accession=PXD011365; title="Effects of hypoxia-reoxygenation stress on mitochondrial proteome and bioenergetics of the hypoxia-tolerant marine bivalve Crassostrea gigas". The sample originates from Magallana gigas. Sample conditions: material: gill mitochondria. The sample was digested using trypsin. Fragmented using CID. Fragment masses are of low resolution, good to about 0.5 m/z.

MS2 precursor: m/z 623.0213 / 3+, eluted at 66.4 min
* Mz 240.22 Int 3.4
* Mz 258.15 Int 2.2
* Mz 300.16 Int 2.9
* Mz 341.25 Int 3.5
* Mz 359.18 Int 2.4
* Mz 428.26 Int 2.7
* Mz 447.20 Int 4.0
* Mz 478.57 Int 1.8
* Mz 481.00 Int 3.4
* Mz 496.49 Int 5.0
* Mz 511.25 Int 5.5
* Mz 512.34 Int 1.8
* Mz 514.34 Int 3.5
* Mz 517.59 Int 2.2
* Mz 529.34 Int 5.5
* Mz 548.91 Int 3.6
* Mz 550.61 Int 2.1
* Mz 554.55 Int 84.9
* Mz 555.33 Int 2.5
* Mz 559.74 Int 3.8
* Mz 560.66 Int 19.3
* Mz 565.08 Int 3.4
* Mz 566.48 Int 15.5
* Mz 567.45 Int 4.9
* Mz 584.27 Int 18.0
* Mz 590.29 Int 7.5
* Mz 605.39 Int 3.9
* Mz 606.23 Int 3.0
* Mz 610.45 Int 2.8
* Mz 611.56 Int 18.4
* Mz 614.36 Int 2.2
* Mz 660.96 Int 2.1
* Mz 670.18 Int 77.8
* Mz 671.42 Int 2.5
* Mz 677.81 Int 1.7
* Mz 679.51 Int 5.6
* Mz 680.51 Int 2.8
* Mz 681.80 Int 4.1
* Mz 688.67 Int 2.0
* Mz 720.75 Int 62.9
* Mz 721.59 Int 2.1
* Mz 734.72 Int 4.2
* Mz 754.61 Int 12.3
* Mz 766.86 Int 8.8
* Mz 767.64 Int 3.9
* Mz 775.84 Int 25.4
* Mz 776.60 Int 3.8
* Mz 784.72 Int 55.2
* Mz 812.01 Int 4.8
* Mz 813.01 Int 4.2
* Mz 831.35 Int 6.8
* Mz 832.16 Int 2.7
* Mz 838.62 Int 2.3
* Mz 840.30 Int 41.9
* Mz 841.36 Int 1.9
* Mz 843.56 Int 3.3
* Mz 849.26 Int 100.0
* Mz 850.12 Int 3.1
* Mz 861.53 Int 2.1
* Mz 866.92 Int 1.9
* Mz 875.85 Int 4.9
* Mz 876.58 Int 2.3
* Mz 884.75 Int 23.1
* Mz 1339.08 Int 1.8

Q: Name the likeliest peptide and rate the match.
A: VAEQTPLTALYIAHLAR [high]

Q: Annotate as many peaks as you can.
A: 359.18 -> y3, 496.49 -> y4, 843.56 -> y7, 514.34 -> y9 2+, 565.08 -> y10 2+, 670.18 -> y12 2+, 720.75 -> y13 2+, 784.72 -> y14 2+, 849.26 -> y15 2+, 566.48 -> y15 3+, 884.75 -> y16 2+, 300.16 -> b3, 428.26 -> b4, 529.34 -> b5, 560.66 -> y15-H2O 3+, 584.27 -> y16-H2O 3+, 511.25 -> b5-H2O, 775.84 -> y14-H2O 2+ or y14-NH3 2+, 840.30 -> b8 or y15-H2O 2+, 512.34 -> b5-H2O isotope

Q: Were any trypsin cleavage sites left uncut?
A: None.